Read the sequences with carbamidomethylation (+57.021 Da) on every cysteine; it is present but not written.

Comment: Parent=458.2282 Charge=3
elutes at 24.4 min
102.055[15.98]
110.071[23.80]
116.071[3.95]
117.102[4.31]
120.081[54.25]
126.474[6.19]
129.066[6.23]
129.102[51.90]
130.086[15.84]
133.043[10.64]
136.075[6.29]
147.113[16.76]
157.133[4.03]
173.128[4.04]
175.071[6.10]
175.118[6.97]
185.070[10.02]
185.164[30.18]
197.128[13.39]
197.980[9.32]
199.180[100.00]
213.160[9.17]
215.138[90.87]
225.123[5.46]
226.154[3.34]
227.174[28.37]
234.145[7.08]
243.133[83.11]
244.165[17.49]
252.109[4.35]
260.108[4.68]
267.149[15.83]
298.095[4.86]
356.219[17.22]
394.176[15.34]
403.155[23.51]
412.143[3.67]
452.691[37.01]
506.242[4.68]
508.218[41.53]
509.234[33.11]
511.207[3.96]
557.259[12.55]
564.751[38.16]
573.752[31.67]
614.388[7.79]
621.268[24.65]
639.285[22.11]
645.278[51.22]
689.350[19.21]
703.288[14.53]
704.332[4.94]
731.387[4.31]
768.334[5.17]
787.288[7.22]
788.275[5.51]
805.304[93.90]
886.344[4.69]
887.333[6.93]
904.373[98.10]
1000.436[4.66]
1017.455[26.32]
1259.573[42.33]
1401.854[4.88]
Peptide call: ILEIVCHNCSK
Posterior probability: 0.99
Error: -0.8 ppm; From protein: DNA-directed RNA polymerase subunit (SMACR_05005, A0A8S9A4X7); Location: 104-114; Observed mass: 1371.663 Da
Ion assignments:
147.113  y1
234.145  y2
394.176  y3
508.218  y4
645.278  y5
805.304  y6
403.155  y6(2+)
904.373  y7
452.691  y7(2+)
1017.455  y8
509.234  y8(2+)
573.752  y9(2+)
1259.573  y10
227.174  b2
356.219  b3
129.102  y1-H2O
130.086  y1-NH3
787.288  y6-H2O
788.275  y6-NH3
887.333  y7-NH3
1000.436  y8-NH3
564.751  y9-H2O(2+)
199.180  a2
185.164  int IV-CO
213.160  int IV
215.138  int LE-CO
225.123  int LE-H2O
243.133  int LE
252.109  int HN
260.108  int VC
298.095  int CH
511.207  int VCHN
102.055  imm. E
110.071  imm. H
133.043  imm. C(cam)

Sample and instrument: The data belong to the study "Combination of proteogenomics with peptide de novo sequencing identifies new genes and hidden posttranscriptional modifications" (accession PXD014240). Sample source (organism): Sordaria macrospora. Experimental condition: strain: R19027 (wild type); genotype: wild type; genome: PRJNA391581; material: mycelium; time: 7 days; medium: BMM liquid medium; method: trypsin digestion, pH 8. The peptides result from digestion with trypsin.